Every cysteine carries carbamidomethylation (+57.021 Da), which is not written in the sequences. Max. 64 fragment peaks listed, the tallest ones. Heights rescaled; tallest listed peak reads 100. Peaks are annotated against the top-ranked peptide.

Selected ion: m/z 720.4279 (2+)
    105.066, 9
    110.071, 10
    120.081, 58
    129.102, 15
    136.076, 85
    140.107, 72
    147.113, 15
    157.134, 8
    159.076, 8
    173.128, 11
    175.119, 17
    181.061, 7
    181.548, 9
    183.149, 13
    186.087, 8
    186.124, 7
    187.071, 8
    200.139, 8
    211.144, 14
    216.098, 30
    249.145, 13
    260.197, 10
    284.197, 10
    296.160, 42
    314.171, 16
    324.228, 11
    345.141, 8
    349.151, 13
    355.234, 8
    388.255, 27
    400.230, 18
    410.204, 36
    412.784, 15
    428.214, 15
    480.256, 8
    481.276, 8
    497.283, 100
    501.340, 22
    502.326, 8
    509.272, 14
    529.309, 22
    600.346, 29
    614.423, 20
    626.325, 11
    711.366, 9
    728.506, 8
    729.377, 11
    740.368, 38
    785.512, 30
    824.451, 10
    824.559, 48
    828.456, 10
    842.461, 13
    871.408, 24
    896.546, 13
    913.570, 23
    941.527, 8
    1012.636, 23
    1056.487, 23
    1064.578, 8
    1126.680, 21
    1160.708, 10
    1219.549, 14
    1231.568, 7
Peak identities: 147.113 = y1 +K; 260.197 = y2 +L; 502.326 = y4 +EI; 785.512 = y7 +GII; 913.570 = y8 +Q; 1012.636 = y9 +V; 1126.680 = y10 +N; 314.171 = b2 +EK(+56.03); 428.214 = b3 +N; 129.102 = y1-H2O; 896.546 = y8-NH3; 296.160 = b2-H2O; 410.204 = b3-H2O; 509.272 = b4-H2O; 284.197 = internal-GII
Suggested sequence: EK(+56.03)NVQGIIEILK
Confidence: 0.90
Chemical formula: C65H114N16O20
Precursor error: +1.2 ppm
Intensity explained: 23%
Bond coverage: 7 of 11
Source protein: Leucine-rich PPR motif-containing protein, mitochondrial (LRPPRC, P42704)
Order taken from the database: E1-K2, G6-I8, E9-I10

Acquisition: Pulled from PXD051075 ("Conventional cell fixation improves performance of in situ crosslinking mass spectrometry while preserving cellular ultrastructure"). The study's record names Escherichia coli and Homo sapiens. The sample: strain: A549; material: cells; treatment: no fixation; dose: 1 mM labeling reagent; time: 30 min labeling; medium: Ham's F-12K with 10% FBS. Digestion protease: trypsin. Fragment spectra were generated by HCD and measured on Orbitrap Eclipse.